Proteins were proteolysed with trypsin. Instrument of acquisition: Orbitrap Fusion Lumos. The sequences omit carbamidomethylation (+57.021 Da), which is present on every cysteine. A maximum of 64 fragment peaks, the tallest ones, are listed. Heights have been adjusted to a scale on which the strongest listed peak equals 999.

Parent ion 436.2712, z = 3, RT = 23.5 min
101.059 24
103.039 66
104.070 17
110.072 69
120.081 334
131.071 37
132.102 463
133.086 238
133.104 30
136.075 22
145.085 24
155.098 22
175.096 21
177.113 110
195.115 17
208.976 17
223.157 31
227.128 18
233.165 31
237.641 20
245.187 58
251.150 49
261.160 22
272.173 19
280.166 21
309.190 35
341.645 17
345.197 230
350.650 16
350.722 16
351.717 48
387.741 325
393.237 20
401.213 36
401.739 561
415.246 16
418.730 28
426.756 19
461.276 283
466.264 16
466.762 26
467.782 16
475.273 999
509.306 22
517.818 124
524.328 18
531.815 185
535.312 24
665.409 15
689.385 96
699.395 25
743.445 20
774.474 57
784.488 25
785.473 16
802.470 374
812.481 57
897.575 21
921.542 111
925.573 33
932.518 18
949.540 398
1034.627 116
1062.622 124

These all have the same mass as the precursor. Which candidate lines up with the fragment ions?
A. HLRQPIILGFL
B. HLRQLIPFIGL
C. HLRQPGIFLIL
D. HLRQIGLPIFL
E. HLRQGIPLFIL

C

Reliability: 0.99
Marked peaks: immonium H (110.072), immonium F (120.081), y1 (132.102), a2 (223.157), internal IF-CO (233.165), y2 (245.187), b2 (251.150), internal IF (261.160), b6++ (345.197), b7++ (401.739), b8-H2O++ (466.264), b8-NH3++ (466.762), b8++ (475.273), b9++ (531.815), b4 (535.312), b6 (689.385), a7 (774.474), b7 (802.470), a8 (921.542), b8-NH3 (932.518), b8 (949.540), a9 (1034.627), b9 (1062.622)